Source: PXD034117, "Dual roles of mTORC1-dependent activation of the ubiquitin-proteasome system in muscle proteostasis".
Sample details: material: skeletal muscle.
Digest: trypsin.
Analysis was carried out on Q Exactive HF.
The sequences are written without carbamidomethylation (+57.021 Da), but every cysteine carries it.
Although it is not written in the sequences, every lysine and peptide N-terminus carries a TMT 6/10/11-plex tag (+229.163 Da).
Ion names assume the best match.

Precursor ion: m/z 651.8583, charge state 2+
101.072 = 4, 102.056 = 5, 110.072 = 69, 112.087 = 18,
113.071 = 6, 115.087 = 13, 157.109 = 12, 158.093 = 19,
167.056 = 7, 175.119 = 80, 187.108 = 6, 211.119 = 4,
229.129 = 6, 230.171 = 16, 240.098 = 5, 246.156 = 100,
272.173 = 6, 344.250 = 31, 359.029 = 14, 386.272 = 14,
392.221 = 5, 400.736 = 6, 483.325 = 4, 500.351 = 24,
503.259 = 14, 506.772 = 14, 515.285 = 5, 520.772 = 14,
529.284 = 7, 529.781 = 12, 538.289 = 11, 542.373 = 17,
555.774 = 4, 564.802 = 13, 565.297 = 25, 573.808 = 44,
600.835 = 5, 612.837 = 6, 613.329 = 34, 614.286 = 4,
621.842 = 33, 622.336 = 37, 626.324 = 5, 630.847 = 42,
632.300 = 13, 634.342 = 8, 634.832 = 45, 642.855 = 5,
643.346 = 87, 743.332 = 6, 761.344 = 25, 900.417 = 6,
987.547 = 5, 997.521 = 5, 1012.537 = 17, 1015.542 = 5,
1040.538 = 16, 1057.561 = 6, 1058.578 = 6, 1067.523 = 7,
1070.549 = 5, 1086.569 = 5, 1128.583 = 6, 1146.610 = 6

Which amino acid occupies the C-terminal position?
Arginine [R].

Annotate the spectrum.
101.072,Q immonium
102.056,E immonium
112.087,R-NH3 immonium
157.109,y1-H2O+
158.093,y1-NH3+
175.119,y1+
229.129,y2-NH3+
230.171,cleaved tag
246.156,y2+
386.272,b1+
392.221,b4-NH3++
400.736,b4++
503.259,y4+
520.772,b6-NH3++
529.284,b6++
542.373,b2+
564.802,b7++
614.286,y5-H2O+
632.300,y5+
642.855,parent-H2O++
643.346,parent-NH3++
743.332,y6-H2O+
761.344,y6+
900.417,y7-NH3+
1040.538,b6-NH3+
1057.561,b6+

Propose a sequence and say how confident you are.
RREEQEAR [0.99]

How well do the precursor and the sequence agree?
The deviation from the calculated m/z of 651.8574 is +1.3 ppm.